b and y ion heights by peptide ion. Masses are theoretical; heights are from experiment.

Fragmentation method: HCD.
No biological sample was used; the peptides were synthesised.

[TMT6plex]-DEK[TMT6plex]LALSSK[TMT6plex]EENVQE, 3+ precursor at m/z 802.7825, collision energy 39
148.060	15 y1
276.119	10 y2
345.197	99 b1
416.252	42 b3^2
472.794	59 b4^2
474.240	47 b2
508.313	100 b5^2
564.855	35 b6^2
608.371	19 b7^2
651.887	18 b8^2
830.516	21 b9^2
831.498	34 b3
895.037	9 b10^2
944.582	25 b4
959.559	19 b11^2
1015.619	30 b5
1128.703	16 b6
1215.735	10 b7

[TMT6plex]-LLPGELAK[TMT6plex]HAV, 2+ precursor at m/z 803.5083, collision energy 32
326.182	6 y3
343.254	66 b1
456.338	100 b2
553.391	2 b3
575.843	16 y9^2
632.385	12 y10^2
640.921	22 b8^2
683.440	7 y4
709.450	35 b9^2
739.455	8 b5
744.969	38 b10^2
754.477	17 y5
852.539	5 b6
867.561	7 y6
923.576	6 b7
1053.625	5 y8
1150.678	77 y9
1263.762	18 y10
1280.834	2 b8

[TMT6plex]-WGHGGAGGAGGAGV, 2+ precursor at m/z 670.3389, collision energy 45
118.086	9 y1
175.108	21 y2
246.145	1 y3
416.250	13 b1
426.719	65 b7^2
455.230	100 b8^2
473.271	27 b2
490.749	18 b9^2
519.259	14 b10^2
547.770	4 b11^2
610.330	19 b3
667.351	9 b4
724.373	10 b5
795.410	5 b6
852.431	4 b7
909.453	6 b8
1037.511	1 b10

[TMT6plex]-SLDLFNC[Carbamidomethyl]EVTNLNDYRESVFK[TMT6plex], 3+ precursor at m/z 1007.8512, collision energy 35
317.202	26 b1
376.276	24 y1
430.286	15 b2
497.798	3 y6^2
523.344	25 y2
545.313	100 b3
579.329	99 y7^2
622.413	7 y3
636.843	4 y8^2
658.397	37 b4
693.864	3 y9^2
709.445	16 y4
750.406	4 y10^2
805.466	27 b5
807.428	5 y11^2
838.487	15 y5
857.952	9 y12^2
907.486	11 y13^2
919.509	19 b6
972.007	4 y14^2
994.588	2 y6
1052.023	8 y15^2
1079.539	8 b7
1092.533	4 b16^2
1109.044	13 y16^2
1157.055	2 b17^2
1157.652	19 y7
1182.578	13 y17^2
1200.571	3 b18^2
1208.582	20 b8
1239.120	23 y18^2
1250.105	2 b19^2
1272.679	3 y8
1296.634	8 y19^2
1307.650	11 b9
1323.639	2 b20^2
1353.176	5 y20^2
1386.721	6 y9
1408.698	5 b10
1499.806	3 y10
1522.741	4 b11
1613.849	3 y11
1635.825	2 b12
1714.896	7 y12
1749.868	1 b13
1813.965	3 y13
1864.895	8 b14
1943.007	1 y14

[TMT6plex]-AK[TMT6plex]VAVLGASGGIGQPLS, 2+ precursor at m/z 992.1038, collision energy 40
219.134	24 y2
301.207	12 b1
316.187	48 y3
584.895	54 b8^2
628.411	35 b9^2
656.921	39 b10^2
658.465	45 b2
685.432	100 b11^2
741.974	12 b12^2
757.534	41 b3
770.485	12 b13^2
828.571	70 b4
834.514	2 b14^2
927.639	55 b5
1040.723	30 b6
1097.745	21 b7
1168.782	13 b8
1255.814	7 b9
1312.835	5 b10
1369.857	12 b11
1482.941	3 b12
1539.962	3 b13

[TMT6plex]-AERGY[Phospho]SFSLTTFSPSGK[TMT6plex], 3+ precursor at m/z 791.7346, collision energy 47
293.679	5 b3^2
301.207	25 b1
309.195	8 y4^2
322.190	4 b4^2
376.276	73 y1
430.250	32 b2
433.297	66 y2
443.705	12 b5^2
487.221	19 b6^2
520.329	96 y3
560.755	15 b7^2
586.351	11 b3
604.271	25 b8^2
617.382	100 y4
627.351	9 y10^2
660.813	6 b9^2
704.414	36 y5
851.482	9 y6
1207.535	4 b8

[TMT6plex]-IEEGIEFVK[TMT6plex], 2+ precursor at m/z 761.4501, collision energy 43
343.254	68 b1
376.276	100 y1
472.297	65 b2
475.344	31 y2
601.339	37 b3
622.413	29 y3
658.361	66 b4
751.455	15 y4
771.445	23 b5
864.539	4 y5
900.488	38 b6
921.561	8 y6
1047.556	9 b7
1050.603	2 y7
1146.624	4 b8
1179.646	2 y8

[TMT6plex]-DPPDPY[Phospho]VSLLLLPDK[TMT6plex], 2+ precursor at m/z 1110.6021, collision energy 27
345.197	78 b1
376.276	21 y1
442.250	1 b2
588.355	48 y3
654.330	100 b4
701.440	16 y4
814.524	6 y5
927.608	3 y6
938.507	63 y14^2
1127.724	2 y8
1293.597	2 b9
1406.681	3 b10
1519.765	4 b11
1566.875	40 y11
1632.849	13 b12
1681.901	3 y12
1844.928	3 b14
1876.007	14 y14

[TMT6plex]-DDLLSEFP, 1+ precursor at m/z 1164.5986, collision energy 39
116.071	1 y1
345.197	15 b1
460.224	100 b2
573.308	39 b3
686.392	24 b4
773.424	18 b5
902.467	14 b6
1049.535	2 b7

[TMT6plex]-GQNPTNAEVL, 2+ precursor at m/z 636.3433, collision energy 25
132.102	4 y1
231.170	44 y2
360.213	2 y3
415.250	4 b2
431.250	2 y4
529.293	56 b3
727.394	33 b5
743.393	4 y7
841.437	35 b6
912.474	19 b7
1041.516	100 b8
1140.585	4 b9

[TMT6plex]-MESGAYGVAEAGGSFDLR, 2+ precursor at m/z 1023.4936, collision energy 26
175.119	11 y1
288.203	100 y2
361.211	10 b1
490.253	16 b2
577.285	11 b3
634.307	7 b4
705.344	14 b5
822.410	17 y8
868.407	26 b6
925.429	8 b7
1095.534	13 b9
1121.559	9 y11
1178.580	14 y12
1224.577	24 b10
1295.614	9 b11
1341.643	11 y13
1556.734	19 y16
1685.777	12 y17
1758.784	64 b16
1871.868	8 b17

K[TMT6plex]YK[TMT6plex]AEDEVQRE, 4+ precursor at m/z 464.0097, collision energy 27
148.060	6 y1
261.168	2 b2^2
266.148	4 y4^2
293.534	2 b3^3
304.162	9 y2
360.227	5 b5^3
398.569	3 b6^3
432.220	48 y3
439.797	100 b3^2
441.583	5 b7^3
475.315	36 b4^2
521.328	10 b2
531.289	32 y4
539.837	30 b5^2
597.350	20 b6^2
660.331	16 y5
661.871	31 b7^2
666.852	6 y9^2
711.406	3 b8^2
775.358	34 y6
904.401	7 y7
975.438	3 y8

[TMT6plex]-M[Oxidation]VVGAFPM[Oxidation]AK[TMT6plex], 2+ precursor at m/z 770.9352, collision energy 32
376.276	40 y1
377.206	46 b1
447.313	18 y2
476.274	44 b2
575.342	46 b3
632.364	15 b4
691.401	100 y4
703.401	48 b5
838.469	35 y5
850.469	65 b6
909.507	16 y6
966.528	67 y7
1065.596	37 y8
1164.665	20 y9

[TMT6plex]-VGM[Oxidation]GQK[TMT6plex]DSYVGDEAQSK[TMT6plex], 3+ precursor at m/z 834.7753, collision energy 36
329.239	90 b1
376.276	65 y1
386.260	22 b2
463.308	96 y2
591.366	53 y3
595.834	69 b7^2
639.350	20 b8^2
662.403	96 y4
720.881	33 b9^2
770.416	37 b10^2
791.446	98 y5
856.440	25 b12^2
892.975	12 y12^2
906.473	16 y6
920.961	16 b13^2
956.480	8 b14^2
957.004	12 y13^2
963.494	100 y7
985.515	25 y14^2
1062.563	27 y8
1312.658	24 y10